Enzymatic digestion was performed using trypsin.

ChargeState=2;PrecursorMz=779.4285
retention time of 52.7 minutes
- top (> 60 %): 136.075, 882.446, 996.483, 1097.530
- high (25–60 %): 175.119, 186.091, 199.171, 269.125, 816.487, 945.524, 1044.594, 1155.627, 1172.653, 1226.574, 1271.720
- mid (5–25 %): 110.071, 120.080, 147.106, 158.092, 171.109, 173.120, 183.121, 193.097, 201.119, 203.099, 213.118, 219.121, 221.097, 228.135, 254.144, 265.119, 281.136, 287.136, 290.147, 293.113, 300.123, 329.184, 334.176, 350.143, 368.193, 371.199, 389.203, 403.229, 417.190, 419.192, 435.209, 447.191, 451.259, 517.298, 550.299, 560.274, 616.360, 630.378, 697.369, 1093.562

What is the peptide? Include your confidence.
NATVQVESVIEQLK (confidence 99%)

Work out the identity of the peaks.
[(517.30, "y4+"), (630.38, "y5+"), (816.49, "y7+"), (945.52, "y8+"), (1044.59, "y9+"), (1172.65, "y10+"), (1271.72, "y11+"), (287.14, "b3+"), (1155.63, "y10-NH3+"), (269.13, "b3-H2O+"), (368.19, "b4-H2O+"), (158.09, "a2+"), (329.18, "internal TVQ")]

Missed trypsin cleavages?
Zero.